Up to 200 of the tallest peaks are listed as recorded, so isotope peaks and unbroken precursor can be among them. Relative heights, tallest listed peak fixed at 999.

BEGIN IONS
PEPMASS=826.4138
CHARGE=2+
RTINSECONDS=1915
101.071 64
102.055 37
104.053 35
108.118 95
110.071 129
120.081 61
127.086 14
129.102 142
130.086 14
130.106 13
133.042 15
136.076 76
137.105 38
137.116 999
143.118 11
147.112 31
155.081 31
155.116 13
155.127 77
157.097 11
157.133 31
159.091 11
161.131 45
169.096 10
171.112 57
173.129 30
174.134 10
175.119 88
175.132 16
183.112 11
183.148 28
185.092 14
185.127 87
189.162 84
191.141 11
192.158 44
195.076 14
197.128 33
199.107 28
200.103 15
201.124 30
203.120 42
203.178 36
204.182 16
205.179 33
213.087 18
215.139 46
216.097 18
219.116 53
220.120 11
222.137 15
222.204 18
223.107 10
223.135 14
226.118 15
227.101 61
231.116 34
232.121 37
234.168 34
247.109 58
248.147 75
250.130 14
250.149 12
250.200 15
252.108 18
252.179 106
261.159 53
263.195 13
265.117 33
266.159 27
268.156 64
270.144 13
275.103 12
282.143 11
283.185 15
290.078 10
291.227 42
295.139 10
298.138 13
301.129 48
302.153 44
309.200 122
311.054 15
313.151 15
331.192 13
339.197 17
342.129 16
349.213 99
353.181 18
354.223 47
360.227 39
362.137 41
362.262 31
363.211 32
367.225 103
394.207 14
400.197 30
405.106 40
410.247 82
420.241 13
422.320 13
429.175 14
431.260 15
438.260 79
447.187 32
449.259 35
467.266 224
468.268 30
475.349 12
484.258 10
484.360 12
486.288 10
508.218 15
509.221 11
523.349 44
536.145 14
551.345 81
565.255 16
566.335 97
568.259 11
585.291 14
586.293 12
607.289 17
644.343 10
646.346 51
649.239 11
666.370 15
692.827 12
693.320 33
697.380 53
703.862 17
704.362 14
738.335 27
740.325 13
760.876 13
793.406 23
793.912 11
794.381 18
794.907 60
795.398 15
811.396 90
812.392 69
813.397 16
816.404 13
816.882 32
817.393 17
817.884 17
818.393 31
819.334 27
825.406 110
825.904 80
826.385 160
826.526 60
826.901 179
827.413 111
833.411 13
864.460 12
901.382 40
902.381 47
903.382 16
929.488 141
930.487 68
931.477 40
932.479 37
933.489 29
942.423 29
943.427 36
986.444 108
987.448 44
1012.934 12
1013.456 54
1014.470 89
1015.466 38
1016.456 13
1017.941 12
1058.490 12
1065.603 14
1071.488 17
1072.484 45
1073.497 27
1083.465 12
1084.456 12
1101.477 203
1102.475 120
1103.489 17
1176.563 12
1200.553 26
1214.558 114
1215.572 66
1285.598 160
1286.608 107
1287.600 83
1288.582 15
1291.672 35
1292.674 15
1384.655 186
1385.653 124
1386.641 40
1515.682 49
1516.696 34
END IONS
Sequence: K[Label:13C(6)15N(2)]MVAIDC[Carbamidomethyl]EMVGTGPK[Label:13C(6)15N(2)] (very strong)
Modified residues: a heavy SILAC label on K1, carbamidomethylation on C7 and a heavy SILAC label on K15
Chemical formula: C56[13C]12H118N14[15N]4O22S3
Precursor error: +1.0 ppm
Backbone bonds with an ion: 13 of 14
Source protein: Interferon-stimulated 20 kDa exonuclease-like 2 (ISG20L2, Q9H9L3)
Taxon: Homo sapiens
Marked peaks: 155.13 y1, 252.18 y2, 309.20 y3, 410.25 y4, 467.27 y5, 566.34 y6, 697.38 y7, 986.44 y9, 1101.48 y10, 1214.56 y11, 1285.60 y12, 1384.66 y13, 692.83 y13(2+), 1515.68 y14, 268.16 b2, 367.23 b3, 438.26 b4, 551.35 b5, 666.37 b6, 137.12 y1-18, 234.17 y2-18, 449.26 y5-18, 1083.47 y10-18, 250.15 b2-18, 349.21 b3-18, 523.35 a5, 216.10 int GTG, 302.15 int MVA, 313.15 int GTGP, 405.11 int DC[Carbamidomethyl]E, 536.15 int DC[Carbamidomethyl]EM, 102.06 imm. E, 104.05 imm. M, 133.04 imm. C(cam), 468.27 y5 iso1, 987.45 y9 iso1, 1102.48 y10 iso1, 1215.57 y11 iso1, 1286.61 y12 iso1, 1385.65 y13 iso1, 1516.70 y14 iso1

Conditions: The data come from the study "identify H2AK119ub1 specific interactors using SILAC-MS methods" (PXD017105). The biological source of the sample is Homo sapiens. Conditions of this sample: strain: HEK293T; material: nuclear extract pull-down; extract: mononucleosome pull-down, in-gel digest; bait: H2AK119ub1 mononucleosome and unmodified H2A mononucleosome mixed. The proteins were cleaved with trypsin. For these measurements the instrument was Q Exactive and fragmentation was done by HCD.